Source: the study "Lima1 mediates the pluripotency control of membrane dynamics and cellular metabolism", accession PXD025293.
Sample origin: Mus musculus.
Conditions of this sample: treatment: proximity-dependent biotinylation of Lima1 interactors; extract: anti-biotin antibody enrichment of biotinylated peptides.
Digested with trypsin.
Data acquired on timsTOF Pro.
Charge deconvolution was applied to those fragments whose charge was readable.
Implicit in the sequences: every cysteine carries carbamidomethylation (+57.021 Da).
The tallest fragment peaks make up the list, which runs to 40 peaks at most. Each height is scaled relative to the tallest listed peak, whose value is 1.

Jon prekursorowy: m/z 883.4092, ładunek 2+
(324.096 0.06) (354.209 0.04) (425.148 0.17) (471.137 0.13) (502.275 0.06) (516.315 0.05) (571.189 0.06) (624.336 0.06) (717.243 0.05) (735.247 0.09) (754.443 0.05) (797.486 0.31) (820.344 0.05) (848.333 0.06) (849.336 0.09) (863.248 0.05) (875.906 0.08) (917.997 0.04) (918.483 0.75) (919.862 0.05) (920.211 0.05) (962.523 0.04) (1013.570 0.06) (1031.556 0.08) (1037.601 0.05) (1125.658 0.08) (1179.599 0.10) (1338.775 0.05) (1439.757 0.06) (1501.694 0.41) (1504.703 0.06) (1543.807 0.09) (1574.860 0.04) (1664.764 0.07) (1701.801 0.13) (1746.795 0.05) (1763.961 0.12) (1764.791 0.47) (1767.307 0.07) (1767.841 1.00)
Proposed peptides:
  TYCYM(ox)LPTFAFAHK (confidence 90%)
Calculated monoisotopic mass: 1764.8004 Da; Explained intensity: 35%; Bonds covered: 6 of 13; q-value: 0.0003; Protein: Pseudouridylate synthase 1 homolog (Pus1, Q9WU56); Location: 196-209; Taxon: Mus musculus; Neutral mass: 1764.804 Da
Annotation:
425.15,b3
471.14,int(CYM(ox))
502.28,y4
717.24,b5-H2O
735.25,b5
848.33,b6
918.48,y8
1031.56,y9
1501.69,y12
1664.76,y13